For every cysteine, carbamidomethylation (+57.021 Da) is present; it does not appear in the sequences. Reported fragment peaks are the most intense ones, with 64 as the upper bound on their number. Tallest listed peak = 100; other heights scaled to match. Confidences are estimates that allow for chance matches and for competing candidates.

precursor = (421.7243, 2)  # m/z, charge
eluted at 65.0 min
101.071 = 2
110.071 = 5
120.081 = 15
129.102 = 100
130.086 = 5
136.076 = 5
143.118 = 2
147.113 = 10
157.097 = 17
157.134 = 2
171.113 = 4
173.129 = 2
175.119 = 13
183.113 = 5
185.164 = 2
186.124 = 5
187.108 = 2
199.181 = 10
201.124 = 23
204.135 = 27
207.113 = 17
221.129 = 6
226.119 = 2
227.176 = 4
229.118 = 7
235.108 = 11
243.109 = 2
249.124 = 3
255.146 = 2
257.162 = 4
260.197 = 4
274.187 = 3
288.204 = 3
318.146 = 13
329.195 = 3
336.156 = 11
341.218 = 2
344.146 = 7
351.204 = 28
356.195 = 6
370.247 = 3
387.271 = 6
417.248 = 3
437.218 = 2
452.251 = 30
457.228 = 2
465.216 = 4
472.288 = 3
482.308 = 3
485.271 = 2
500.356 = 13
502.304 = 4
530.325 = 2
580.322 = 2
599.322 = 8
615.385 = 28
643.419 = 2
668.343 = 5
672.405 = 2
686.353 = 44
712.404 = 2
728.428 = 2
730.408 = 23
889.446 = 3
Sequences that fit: {"GVSFTFGK": "secure, 99%"}
PTMs: none | Monoisotopic mass: 841.4334 Da | Precursor error: +0.8 ppm | Bond coverage: 6 of 7 | Protein match: Serine/threonine-protein phosphatase (g.5197, A0A1B6G3M5) | Neutral mass: 841.434 Da
Fragment ions: y1 at 147.113 | y2 at 204.135 | y3 at 351.204 | y4 at 452.251 | y5 at 599.322 | y6 at 686.353 | b2 at 157.097 | y1-NH3 at 130.086 | y2-H2O at 186.124 | y2-NH3 at 187.108 | y6-H2O at 668.343 | b3-H2O at 226.119 | a2 at 129.102 | int. SF-CO at 207.113 | int. FT-CO at 221.129 | int. SF at 235.108 | int. FT at 249.124 | int. SFT-H2O at 318.146 | int. SFT at 336.156 | immonium F at 120.081

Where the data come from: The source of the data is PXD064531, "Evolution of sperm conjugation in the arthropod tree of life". Recorded for this sample: organism: Cuerna striata; material: spermatostyles (pooled from several males); extract: SDS-PAGE gel slice, in-gel tryptic digest; fraction: gel slice 2. The protease here was trypsin. Measured on Orbitrap Fusion Lumos.